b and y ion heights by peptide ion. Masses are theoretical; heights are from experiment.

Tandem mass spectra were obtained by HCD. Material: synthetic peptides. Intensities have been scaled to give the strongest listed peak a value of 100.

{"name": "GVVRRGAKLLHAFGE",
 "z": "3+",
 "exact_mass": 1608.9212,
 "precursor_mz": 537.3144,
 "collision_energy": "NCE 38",
 "peak_list": [[148.060,44,"y1"],[157.097,7,"b2"],[205.082,49,"y2"],[284.688,7,"b5^2"],[348.717,2,"b7^2"],[352.150,17,"y3"],[412.267,5,"b4"],[412.764,12,"b8^2"],[525.848,24,"b10^2"],[560.246,5,"y5"],[568.368,5,"b5"],[594.378,100,"b11^2"],[629.896,76,"b12^2"],[696.426,7,"b7"],[703.431,5,"b13^2"],[731.941,5,"b14^2"],[1050.689,2,"b10"]]}

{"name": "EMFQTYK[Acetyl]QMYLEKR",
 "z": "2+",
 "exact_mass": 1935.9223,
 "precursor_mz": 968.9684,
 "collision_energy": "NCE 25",
 "peak_list": [[175.119,30,"y1"],[261.090,22,"b2"],[303.214,38,"y2"],[408.159,9,"b3"],[432.257,20,"y3"],[545.341,19,"y4"],[637.265,8,"b5"],[701.363,11,"y10^2"],[708.404,22,"y5"],[765.393,38,"y11^2"],[838.927,100,"y12^2"],[839.444,45,"y6"],[904.447,8,"y13^2"],[967.503,52,"y7"],[970.434,7,"b7"],[1137.609,67,"y8"],[1300.672,65,"y9"],[1401.719,61,"y10"],[1529.778,20,"y11"]]}

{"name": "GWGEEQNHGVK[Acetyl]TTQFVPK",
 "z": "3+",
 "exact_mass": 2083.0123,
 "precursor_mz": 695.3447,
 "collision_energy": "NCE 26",
 "peak_list": [[147.113,1,"y1"],[244.108,22,"b2"],[244.166,15,"y2"],[301.130,3,"b3"],[699.380,4,"y12^2"],[719.409,3,"y6"],[763.410,4,"y13^2"],[820.456,4,"y7"],[827.931,13,"y14^2"],[871.400,1,"b15^2"],[892.452,9,"y15^2"],[920.963,100,"y16^2"],[990.562,3,"y8"],[1146.652,1,"y10"]]}

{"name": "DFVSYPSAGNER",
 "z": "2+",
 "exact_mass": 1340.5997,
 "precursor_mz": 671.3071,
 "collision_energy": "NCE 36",
 "peak_list": [[175.119,10,"y1"],[263.103,57,"b2"],[304.162,2,"y2"],[362.171,7,"b3"],[365.678,7,"y7^2"],[449.203,3,"b4"],[475.226,4,"y4"],[546.263,5,"y5"],[633.295,10,"y6"],[730.348,100,"y7"],[893.411,15,"y8"],[980.443,41,"y9"],[1079.512,7,"y10"]]}

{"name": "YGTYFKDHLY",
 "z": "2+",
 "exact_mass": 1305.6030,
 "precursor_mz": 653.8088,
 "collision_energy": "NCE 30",
 "peak_list": [[182.081,24,"y1"],[221.092,80,"b2"],[295.165,56,"y2"],[322.140,72,"b3"],[411.711,11,"y6^2"],[432.224,23,"y3"],[485.203,6,"b4"],[493.243,57,"y7^2"],[506.730,100,"b8^2"],[543.766,46,"y8^2"],[547.251,20,"y4"],[563.272,76,"b9^2"],[572.277,83,"y9^2"],[632.271,7,"b5"],[675.346,45,"y5"],[822.414,88,"y6"],[875.393,14,"b7"],[985.478,53,"y7"],[1012.452,75,"b8"],[1086.526,18,"y8"],[1125.536,11,"b9"],[1143.547,29,"y9"]]}

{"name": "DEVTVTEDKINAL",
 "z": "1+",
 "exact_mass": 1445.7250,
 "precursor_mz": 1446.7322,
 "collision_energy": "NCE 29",
 "peak_list": [[245.077,8,"b2"],[344.145,12,"b3"],[430.266,2,"y4"],[445.193,24,"b4"],[544.261,12,"b5"],[558.361,30,"y5"],[645.309,19,"b6"],[673.388,20,"y6"],[774.352,7,"b7"],[802.430,14,"y7"],[889.379,11,"b8"],[903.478,26,"y8"],[1002.547,8,"y9"],[1017.474,17,"b9"],[1103.594,9,"y10"],[1130.558,100,"b10"],[1202.663,5,"y11"],[1244.600,45,"b11"],[1315.638,44,"b12"],[1331.705,7,"y12"]]}

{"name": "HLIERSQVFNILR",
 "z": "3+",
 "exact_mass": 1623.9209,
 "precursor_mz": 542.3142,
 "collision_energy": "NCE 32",
 "peak_list": [[175.119,9,"y1"],[251.150,24,"b2"],[288.203,1,"y2"],[364.234,1,"b3"],[432.738,3,"b7^2"],[482.272,3,"b8^2"],[515.330,4,"y4"],[555.806,2,"b9^2"],[566.833,4,"y9^2"],[612.828,10,"b10^2"],[631.354,11,"y10^2"],[662.398,7,"y5"],[669.370,3,"b11^2"],[687.896,100,"y11^2"],[744.438,78,"y12^2"],[761.467,3,"y6"],[976.557,2,"y8"]]}